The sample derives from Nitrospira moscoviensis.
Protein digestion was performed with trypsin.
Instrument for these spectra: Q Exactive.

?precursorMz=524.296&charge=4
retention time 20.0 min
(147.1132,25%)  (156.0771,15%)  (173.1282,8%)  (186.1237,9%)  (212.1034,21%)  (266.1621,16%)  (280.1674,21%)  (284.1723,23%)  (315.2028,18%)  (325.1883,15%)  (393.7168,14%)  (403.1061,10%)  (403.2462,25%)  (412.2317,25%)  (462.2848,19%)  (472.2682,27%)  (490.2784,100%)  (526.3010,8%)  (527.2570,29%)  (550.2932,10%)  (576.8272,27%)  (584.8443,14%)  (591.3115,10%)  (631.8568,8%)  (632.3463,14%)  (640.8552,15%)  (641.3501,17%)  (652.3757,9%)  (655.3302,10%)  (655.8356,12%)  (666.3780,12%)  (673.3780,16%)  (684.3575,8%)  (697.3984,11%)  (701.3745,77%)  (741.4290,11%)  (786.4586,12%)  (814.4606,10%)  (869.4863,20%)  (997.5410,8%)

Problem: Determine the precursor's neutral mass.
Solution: Using (m/z − 1.00728) × 4, the mass is 2093.155 Da.

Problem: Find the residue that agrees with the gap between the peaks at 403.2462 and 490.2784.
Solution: The gap amounts to 87.0322; the matching residue is serine (S) at residue mass 87.0320.

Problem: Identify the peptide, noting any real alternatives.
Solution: RVFSPNLQTVRAVVN[Deamidated]GAHK, probability 98%

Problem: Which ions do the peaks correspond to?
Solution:
| m/z | ion |
|---|---|
| 147.1132 | y1 |
| 212.1034 | PN internal |
| 266.1621 | y2-H2O |
| 284.1723 | y2 |
| 325.1883 | PNL internal |
| 403.2462 | b3 |
| 412.2317 | y4 |
| 462.2848 | a4 |
| 472.2682 | b4-H2O |
| 490.2784 | b4 |
| 526.3010 | y10^2 |
| 527.2570 | y5 |
| 576.8272 | y11^2 |
| 631.8568 | y12-H2O^2 |
| 632.3463 | y12-NH3^2 |
| 640.8552 | y12^2 |
| 641.3501 | b11-NH3^2 |
| 673.3780 | a6 |
| 697.3984 | y13^2 |
| 701.3745 | b6 |
| 786.4586 | a7 |
| 814.4606 | b7 |